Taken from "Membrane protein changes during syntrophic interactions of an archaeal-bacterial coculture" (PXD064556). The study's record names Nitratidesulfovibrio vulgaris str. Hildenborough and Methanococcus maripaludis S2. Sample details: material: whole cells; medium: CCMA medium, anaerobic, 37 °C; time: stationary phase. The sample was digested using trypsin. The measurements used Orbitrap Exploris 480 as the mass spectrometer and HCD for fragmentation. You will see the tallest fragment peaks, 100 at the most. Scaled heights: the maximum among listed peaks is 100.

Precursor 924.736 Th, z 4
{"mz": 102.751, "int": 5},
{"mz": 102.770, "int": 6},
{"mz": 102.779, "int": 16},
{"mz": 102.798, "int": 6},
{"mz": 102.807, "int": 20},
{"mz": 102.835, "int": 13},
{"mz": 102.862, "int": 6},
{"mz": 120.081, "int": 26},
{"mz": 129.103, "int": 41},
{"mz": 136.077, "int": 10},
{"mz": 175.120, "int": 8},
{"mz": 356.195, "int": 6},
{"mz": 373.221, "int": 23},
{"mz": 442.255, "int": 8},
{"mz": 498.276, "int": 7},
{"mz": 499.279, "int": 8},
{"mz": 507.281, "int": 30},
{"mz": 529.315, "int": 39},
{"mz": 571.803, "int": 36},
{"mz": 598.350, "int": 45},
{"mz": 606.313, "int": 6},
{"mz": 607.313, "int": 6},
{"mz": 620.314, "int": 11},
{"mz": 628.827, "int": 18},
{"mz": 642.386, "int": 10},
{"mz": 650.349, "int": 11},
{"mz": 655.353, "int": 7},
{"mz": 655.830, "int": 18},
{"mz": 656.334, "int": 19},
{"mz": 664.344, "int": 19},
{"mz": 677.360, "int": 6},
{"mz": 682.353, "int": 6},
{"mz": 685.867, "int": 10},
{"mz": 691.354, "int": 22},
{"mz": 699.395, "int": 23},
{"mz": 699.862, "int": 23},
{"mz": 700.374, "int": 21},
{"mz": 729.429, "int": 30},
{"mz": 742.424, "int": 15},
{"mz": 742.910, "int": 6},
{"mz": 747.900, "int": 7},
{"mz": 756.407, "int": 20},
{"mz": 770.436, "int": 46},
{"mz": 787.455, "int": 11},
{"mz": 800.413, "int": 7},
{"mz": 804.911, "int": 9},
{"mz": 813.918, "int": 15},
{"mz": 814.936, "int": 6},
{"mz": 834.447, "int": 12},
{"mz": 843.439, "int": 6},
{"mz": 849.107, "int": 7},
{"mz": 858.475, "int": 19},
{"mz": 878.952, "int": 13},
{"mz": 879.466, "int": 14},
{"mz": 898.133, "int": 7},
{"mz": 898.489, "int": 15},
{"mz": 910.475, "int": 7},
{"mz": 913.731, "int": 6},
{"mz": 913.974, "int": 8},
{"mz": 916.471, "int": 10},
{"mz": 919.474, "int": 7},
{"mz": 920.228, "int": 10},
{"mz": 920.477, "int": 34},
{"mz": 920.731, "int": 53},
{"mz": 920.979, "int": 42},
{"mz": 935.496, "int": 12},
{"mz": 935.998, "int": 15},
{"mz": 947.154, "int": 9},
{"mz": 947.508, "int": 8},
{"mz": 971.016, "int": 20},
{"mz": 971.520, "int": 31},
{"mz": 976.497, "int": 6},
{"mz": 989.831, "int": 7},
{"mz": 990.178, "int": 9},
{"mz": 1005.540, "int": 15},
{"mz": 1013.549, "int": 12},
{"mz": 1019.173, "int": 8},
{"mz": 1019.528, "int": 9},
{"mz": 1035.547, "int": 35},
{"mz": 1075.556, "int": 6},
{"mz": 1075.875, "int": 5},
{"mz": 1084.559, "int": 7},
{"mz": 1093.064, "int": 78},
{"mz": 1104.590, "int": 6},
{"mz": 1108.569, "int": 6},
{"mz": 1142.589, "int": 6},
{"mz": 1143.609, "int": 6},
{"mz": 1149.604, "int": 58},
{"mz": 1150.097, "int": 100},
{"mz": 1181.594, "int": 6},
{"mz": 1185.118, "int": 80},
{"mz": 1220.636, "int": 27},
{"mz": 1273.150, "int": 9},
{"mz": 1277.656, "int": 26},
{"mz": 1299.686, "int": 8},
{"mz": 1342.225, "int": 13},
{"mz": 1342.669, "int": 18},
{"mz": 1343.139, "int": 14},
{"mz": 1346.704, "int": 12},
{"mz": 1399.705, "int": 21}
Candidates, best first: {"RVWGVTAKDENAAIDEAIARTEFFFESLGVPTR": "confident"}
Modified residues: none
Elemental formula: C166H255N45O51
Bonds covered: 25 of 32
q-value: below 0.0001
Order not shown by the fragments: R1-W3, R20-E22, S27-L28, P31-T32
Ion assignments: imm F at 120.081 | y1 at 175.120 | y3-NH3 at 356.195 | y3 at 373.221 | b3 at 442.255 | b9-H2O++ at 498.276 | b4 at 499.279 | b9++ at 507.281 | y5 at 529.315 | b10++ at 571.803 | b5 at 598.350 | b11-NH3++ at 620.314 | b11++ at 628.827 | y11++ at 650.349 | b12-NH3++ at 655.830 | b12-NH3++ isotope at 656.334 | b12++ at 664.344 | b13-NH3++ at 691.354 | b6 at 699.395 | b13++ at 699.862 | y7 at 729.429 | b14-NH3++ at 747.900 | b14++ at 756.407 | b7 at 770.436 | b15-H2O++ at 804.911 | b15++ at 813.918 | y14-H2O++ at 834.447 | y14++ at 843.439 | y8 at 858.475 | y15++ at 878.952 | b17++ at 913.974 | prec-H2O++++ at 920.228 | prec-NH3++++ at 920.477 | prec-NH3++++ isotope at 920.731 | prec-NH3++++ 2nd isotope at 920.979 | y16++ at 935.496 | y16++ isotope at 935.998 | y17++ at 971.016 | y17++ isotope at 971.520 | b26+++ at 989.831 | y9 at 1005.540 | b9 at 1013.549 | y18++ at 1035.547 | b29+++ at 1075.556 | y19-NH3++ at 1084.559 | y19++ at 1093.064 | b30+++ at 1108.569 | b10 at 1142.589 | y20++ at 1149.604 | y20++ isotope at 1150.097 | y21++ at 1185.118 | y22++ at 1220.636 | y23++ at 1277.656 | y11 at 1299.686 | y25++ at 1399.705